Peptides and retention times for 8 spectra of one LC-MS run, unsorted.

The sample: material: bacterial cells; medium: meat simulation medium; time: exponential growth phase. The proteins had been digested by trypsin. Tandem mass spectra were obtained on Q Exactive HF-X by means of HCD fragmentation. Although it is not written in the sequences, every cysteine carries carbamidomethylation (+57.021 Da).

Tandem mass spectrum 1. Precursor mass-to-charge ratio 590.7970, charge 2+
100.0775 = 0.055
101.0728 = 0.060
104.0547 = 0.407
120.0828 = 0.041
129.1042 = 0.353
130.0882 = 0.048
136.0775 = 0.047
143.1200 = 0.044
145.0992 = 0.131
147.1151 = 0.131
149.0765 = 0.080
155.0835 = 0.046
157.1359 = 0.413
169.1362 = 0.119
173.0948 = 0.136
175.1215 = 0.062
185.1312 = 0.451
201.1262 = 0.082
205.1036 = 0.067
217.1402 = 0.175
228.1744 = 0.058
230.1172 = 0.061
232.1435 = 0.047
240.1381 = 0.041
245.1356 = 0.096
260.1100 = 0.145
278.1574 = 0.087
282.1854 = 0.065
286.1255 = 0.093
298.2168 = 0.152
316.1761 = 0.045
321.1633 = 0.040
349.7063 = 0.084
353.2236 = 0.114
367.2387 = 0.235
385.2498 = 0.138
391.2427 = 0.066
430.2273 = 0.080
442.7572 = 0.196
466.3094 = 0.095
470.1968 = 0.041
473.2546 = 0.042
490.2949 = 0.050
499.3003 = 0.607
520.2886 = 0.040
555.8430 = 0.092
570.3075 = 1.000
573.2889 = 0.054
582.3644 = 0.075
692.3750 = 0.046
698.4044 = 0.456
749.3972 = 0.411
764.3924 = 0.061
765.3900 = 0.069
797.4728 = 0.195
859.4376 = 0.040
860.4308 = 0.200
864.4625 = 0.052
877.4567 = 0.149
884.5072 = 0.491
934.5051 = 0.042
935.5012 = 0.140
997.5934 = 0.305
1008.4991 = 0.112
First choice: ATMQGTAELMK (firm, 99%)
What each peak is: imm(Q) (101.0728); imm(M) (104.0547); y1-18 (129.1042); y1-17 (130.0882); a2 (145.0992); y1 (147.1151); b2-18 (155.0835); b2 (173.0948); int. GTA (230.1172); y2 (278.1574); b3-18 (286.1255); y3 (391.2427); y8-18^2 (430.2273); y4 (520.2886); y6 (692.3750); y7 (749.3972); y8-17 (860.4308); y8 (877.4567); y9 (1008.4991)
tR = 38.9 min

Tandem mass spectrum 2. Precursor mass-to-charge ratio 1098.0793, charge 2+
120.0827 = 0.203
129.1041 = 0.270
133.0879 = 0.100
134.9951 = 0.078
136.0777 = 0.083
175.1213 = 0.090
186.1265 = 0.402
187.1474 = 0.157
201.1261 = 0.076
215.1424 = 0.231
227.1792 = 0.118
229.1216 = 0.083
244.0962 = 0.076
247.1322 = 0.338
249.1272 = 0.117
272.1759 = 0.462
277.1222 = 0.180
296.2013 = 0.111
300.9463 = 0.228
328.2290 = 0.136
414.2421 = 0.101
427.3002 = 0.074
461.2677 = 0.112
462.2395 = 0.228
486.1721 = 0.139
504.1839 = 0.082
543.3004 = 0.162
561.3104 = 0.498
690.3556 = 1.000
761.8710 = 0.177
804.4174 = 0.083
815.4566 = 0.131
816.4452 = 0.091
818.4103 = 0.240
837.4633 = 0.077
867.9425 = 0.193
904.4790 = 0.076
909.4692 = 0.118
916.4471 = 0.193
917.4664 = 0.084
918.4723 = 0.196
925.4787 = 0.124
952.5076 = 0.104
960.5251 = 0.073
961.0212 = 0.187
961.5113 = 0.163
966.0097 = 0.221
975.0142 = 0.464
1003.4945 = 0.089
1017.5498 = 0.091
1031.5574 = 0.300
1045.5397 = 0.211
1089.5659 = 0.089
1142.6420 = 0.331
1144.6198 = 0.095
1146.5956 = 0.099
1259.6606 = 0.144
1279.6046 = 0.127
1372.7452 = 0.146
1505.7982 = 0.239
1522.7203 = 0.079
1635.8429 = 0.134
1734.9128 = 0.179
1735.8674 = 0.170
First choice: FEGKVEPESFEKDIVTLLD (firm, 99%)
What each peak is: imm(F) (120.0827); int. GK (186.1265); int. TL-28 (187.1474); int. VT (201.1261); int. TL (215.1424); int. LL (227.1792); y2-18 (229.1216); y2 (247.1322); a2 (249.1272); b2 (277.1222); int. TLL (328.2290); int. EGKV (414.2421); int. IVTL (427.3002); y4 (461.2677); b4 (462.2395); b5-18 (543.3004); b5 (561.3104); b6 (690.3556); b13^2 (761.8710); b14^2 (818.4103); b15^2 (867.9425); b16-18^2 (909.4692); b8 (916.4471); b16^2 (918.4723); b17-18^2 (966.0097); b17^2 (975.0142); b9 (1003.4945); b18^2 (1031.5574); p-17^2 (1089.5659); b11 (1279.6046); y13 (1505.7982); b13 (1522.7203)
tR = 61.8 min

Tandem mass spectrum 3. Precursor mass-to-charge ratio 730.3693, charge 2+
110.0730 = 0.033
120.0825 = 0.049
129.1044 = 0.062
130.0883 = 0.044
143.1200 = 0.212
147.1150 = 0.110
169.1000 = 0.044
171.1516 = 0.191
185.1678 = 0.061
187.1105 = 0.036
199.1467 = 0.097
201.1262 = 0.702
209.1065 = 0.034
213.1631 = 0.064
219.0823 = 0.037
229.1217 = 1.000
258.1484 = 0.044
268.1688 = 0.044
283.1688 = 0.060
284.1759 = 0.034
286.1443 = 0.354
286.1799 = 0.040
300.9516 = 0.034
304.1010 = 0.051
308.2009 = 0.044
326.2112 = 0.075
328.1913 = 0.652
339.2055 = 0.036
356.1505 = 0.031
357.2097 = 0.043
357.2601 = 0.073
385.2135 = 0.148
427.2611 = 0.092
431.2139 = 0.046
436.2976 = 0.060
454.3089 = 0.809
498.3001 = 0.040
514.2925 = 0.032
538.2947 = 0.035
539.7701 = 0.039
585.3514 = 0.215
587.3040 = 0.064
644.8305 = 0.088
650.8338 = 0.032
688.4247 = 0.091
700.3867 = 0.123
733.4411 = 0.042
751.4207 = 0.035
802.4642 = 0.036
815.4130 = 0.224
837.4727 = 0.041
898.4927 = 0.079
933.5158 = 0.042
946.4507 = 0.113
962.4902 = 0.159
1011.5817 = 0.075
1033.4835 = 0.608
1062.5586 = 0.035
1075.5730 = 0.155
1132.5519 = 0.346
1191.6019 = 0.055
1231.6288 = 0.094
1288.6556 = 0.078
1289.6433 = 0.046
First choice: DIVVSMDDMPPLK (good, 90%)
What each peak is: y1-18 (129.1044); y1-17 (130.0883); y1 (147.1150); int. VS-18 (169.1000); int. VV-28 (171.1516); int. IV-28 (185.1678); int. VS (187.1105); int. VV (199.1467); a2 (201.1262); int. IV (213.1631); int. SM (219.0823); b2 (229.1217); int. VVS-18 (268.1688); int. VVS (286.1799); int. PPL (308.2009); b3 (328.1913); b4 (427.2611); y4-18 (436.2976); y4 (454.3089); b5 (514.2925); y5 (585.3514); y6 (700.3867); y7 (815.4130); y8 (946.4507); y9 (1033.4835); y10 (1132.5519); y11 (1231.6288)
Looks chimeric with: GDLVLFDLGVM[Oxidation]HK, charge 2, m/z 730.40; its peaks: y2 (284.1759); b3 (286.1443); b4 (385.2135); y3 (431.2139); b5 (498.3001); y5 (587.3040); y8 (962.4902); y9 (1075.5730)
tR = 56.1 min

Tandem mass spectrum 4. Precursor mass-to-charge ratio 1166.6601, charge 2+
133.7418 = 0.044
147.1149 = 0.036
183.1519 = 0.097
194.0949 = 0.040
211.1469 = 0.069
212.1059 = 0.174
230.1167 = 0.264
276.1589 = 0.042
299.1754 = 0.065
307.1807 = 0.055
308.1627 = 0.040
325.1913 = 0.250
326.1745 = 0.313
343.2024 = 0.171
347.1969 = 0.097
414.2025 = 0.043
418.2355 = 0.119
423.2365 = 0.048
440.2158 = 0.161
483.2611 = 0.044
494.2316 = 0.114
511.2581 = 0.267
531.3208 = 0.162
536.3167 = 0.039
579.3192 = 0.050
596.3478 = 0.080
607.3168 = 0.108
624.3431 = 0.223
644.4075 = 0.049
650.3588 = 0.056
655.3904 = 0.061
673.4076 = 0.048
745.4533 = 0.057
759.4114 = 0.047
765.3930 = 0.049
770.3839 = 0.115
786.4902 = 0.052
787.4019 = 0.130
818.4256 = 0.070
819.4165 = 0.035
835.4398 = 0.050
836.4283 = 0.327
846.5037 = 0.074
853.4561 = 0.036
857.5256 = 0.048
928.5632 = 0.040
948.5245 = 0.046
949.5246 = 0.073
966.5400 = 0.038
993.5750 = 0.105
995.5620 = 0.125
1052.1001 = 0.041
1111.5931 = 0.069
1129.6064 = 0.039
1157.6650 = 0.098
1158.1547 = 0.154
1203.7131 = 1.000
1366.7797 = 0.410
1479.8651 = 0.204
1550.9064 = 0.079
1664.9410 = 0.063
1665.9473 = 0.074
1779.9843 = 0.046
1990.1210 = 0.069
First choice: QTLPLDNALYPIFTTILAAEK (firm, 99%)
What each peak is: y1 (147.1149); int. LP-28 (183.1519); int. LP (211.1469); b2-18 (212.1059); b2 (230.1167); y2 (276.1589); int. NAL (299.1754); b3-18 (325.1913); b3-17 (326.1745); b3 (343.2024); y3 (347.1969); int. LDNA (414.2025); y4 (418.2355); int. PLDNA (511.2581); y5 (531.3208); b5-17 (536.3167); int. PLDNAL (624.3431); y6 (644.4075); b6-18 (650.3588); y7 (745.4533); b7-17 (765.3930); b8-18 (835.4398); b8-17 (836.4283); y8 (846.5037); b8 (853.4561); b9-18 (948.5245); b9 (966.5400); y9 (993.5750); y18^2 (995.5620); y19^2 (1052.1001); b10-18 (1111.5931); b10 (1129.6064); p-17^2 (1158.1547); y11 (1203.7131); y12 (1366.7797); y13 (1479.8651); y14 (1550.9064); y15 (1664.9410); y15 13C (1665.9473); y16 (1779.9843); y18 (1990.1210)
tR = 69.3 min

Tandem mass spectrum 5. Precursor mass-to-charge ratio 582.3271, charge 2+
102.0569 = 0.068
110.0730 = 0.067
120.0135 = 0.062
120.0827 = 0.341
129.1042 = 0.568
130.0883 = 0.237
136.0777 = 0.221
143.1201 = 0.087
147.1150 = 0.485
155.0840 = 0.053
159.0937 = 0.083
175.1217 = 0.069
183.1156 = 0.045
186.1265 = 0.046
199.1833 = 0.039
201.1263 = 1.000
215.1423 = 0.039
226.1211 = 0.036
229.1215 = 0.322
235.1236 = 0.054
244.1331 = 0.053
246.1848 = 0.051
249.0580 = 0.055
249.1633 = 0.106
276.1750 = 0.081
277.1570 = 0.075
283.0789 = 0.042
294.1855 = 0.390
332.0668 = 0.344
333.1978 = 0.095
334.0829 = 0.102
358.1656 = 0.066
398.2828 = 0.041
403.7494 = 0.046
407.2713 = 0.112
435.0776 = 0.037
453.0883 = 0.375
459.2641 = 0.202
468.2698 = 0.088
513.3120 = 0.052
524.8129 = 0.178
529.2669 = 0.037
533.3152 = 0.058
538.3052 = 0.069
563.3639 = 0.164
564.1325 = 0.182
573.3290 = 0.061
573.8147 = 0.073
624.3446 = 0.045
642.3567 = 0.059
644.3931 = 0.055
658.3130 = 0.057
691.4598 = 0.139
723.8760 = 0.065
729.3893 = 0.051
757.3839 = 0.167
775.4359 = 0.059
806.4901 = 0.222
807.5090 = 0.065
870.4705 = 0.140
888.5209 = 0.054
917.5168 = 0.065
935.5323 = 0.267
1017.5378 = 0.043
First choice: DLEDKGVIFK (firm, 99%)
What each peak is: imm(E) (102.0569); imm(F) (120.0827); y1-18 (129.1042); y1-17 (130.0883); y1 (147.1150); int. KG (186.1265); a2 (201.1263); b2 (229.1215); int. DK (244.1331); y2-18 (276.1750); y2-17 (277.1570); y2 (294.1855); b3 (358.1656); int. KGVI (398.2828); y7^2 (403.7494); y3 (407.2713); y8-18^2 (459.2641); y8^2 (468.2698); y9^2 (524.8129); y5 (563.3639); p-17^2 (573.8147); b6 (658.3130); y6 (691.4598); a7 (729.3893); b7 (757.3839); y7 (806.4901); b8 (870.4705); y8-18 (917.5168); y8 (935.5323); b9 (1017.5378)
tR = 42.3 min

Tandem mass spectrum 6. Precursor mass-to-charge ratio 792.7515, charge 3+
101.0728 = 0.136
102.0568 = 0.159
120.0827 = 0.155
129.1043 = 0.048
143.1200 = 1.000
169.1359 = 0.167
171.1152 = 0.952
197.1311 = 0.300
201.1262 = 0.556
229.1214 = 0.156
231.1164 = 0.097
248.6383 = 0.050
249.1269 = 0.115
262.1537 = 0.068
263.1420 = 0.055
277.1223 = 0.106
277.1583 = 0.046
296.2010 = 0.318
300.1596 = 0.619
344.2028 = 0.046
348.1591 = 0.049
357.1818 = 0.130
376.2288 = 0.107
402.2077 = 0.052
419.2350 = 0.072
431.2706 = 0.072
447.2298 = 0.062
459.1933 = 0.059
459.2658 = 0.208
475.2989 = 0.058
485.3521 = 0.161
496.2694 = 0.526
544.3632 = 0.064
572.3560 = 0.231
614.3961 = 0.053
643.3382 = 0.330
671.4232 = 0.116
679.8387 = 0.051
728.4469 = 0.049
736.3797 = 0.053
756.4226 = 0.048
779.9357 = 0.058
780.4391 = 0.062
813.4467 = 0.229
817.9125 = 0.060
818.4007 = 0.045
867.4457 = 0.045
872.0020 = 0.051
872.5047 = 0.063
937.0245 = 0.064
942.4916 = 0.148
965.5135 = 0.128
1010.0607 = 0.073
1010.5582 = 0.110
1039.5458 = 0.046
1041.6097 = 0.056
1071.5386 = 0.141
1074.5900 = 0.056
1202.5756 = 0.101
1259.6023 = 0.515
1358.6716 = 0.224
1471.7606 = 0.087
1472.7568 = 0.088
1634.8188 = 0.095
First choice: GLEFPVVYLVGMEEGIFPHSR (firm, 99%)
What each peak is: imm(E) (102.0568); imm(F) (120.0827); a2 (143.1200); int. PV-28 (169.1359); b2 (171.1152); int. PV (197.1311); y4^2 (248.6383); int. EF-28 (249.1269); y2 (262.1537); int. VY (263.1420); int. EF (277.1223); int. YL (277.1583); int. PVV (296.2010); b3 (300.1596); int. FPV (344.2028); int. VYL (376.2288); a4 (419.2350); b4 (447.2298); int. PVVY (459.2658); int. VVYL (475.2989); y4 (496.2694); int. PVVYL (572.3560); y5 (643.3382); int. PVVYLV (671.4232); y12^2 (679.8387); y13^2 (736.3797); y6 (756.4226); y7 (813.4467); y14^2 (817.9125); y15^2 (867.4457); y8 (942.4916); y17^2 (965.5135); y9 (1071.5386); y10 (1202.5756); y11 (1259.6023); y12 (1358.6716); y13 (1471.7606); y13 13C (1472.7568); y14 (1634.8188)
tR = 69.2 min

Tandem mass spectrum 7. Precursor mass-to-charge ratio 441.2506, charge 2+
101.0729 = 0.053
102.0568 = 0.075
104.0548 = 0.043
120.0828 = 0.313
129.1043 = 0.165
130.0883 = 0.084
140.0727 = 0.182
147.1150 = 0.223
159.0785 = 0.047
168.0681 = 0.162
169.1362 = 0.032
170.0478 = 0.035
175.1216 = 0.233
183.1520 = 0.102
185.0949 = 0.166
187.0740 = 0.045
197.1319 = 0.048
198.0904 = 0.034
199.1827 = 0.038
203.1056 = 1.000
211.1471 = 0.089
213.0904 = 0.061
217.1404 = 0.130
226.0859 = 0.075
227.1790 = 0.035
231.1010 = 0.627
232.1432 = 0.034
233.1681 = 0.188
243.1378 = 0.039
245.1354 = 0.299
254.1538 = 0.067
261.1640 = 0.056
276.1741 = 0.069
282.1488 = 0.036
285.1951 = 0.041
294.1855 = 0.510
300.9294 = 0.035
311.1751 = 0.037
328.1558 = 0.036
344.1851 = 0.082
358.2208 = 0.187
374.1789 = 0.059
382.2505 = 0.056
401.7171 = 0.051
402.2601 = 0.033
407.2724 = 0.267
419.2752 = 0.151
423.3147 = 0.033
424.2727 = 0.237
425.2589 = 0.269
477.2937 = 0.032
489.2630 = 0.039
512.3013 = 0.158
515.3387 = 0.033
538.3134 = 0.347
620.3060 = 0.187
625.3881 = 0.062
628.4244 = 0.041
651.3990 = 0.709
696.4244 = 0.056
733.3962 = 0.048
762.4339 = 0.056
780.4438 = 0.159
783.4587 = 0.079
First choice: TEIMLFK (firm, 99%)
What each peak is: imm(E) (102.0568); imm(M) (104.0548); imm(F) (120.0828); y1-18 (129.1043); y1-17 (130.0883); y1 (147.1150); a2 (203.1056); b2-18 (213.0904); int. IM-28 (217.1404); b2 (231.1010); int. LF-28 (233.1681); int. EI (243.1378); int. IM (245.1354); int. LF (261.1640); y2-18 (276.1741); y2 (294.1855); b3 (344.1851); int. IML (358.2208); int. EIM (374.1789); y3 (407.2724); y4 (538.3134); y5 (651.3990); y6-18 (762.4339); y6 (780.4438)
tR = 51.0 min

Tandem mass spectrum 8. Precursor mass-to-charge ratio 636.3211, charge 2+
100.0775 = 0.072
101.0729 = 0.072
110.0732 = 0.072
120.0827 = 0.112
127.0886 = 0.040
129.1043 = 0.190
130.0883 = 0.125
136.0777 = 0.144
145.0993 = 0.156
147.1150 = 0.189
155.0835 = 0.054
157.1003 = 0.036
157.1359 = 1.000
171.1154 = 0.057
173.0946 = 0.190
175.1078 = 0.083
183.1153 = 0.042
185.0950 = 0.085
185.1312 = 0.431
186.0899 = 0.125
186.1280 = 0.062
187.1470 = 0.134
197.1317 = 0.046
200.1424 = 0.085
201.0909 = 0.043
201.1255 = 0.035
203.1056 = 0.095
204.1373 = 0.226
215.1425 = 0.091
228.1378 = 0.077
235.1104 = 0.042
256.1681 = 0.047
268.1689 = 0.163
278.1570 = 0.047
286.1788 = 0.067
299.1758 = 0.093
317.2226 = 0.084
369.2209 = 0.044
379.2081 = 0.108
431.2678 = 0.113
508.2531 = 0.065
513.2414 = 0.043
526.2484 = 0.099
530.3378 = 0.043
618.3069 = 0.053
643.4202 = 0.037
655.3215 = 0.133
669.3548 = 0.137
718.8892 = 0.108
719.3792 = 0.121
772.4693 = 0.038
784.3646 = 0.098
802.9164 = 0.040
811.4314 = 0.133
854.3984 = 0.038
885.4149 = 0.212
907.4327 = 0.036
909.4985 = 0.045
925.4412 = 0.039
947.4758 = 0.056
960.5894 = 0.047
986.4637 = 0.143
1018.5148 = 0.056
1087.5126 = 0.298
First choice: AITTTEFETMK (firm, 99%)
What each peak is: imm(F) (120.0827); y1-18 (129.1043); y1-17 (130.0883); y1 (147.1150); a2 (157.1359); int. TT-18 (185.0950); b2 (185.1312); int. IT-28 (187.1470); int. IT-18 (197.1317); int. TT (203.1056); int. IT (215.1425); b3-18 (268.1689); y2 (278.1570); b3 (286.1788); b4-18 (369.2209); y3 (379.2081); y4 (508.2531); y5 (655.3215); y6 (784.3646); y7 (885.4149); y8 (986.4637); y9 (1087.5126)
Looks chimeric with: ATIGQVGNEQHELVNIGK, charge 3, m/z 636.35; its peaks: b2 (173.0946); y2 (204.1373); y3 (317.2226); y4 (431.2678); y5 (530.3378); y6 (643.4202); y7 (772.4693)
tR = 43.6 min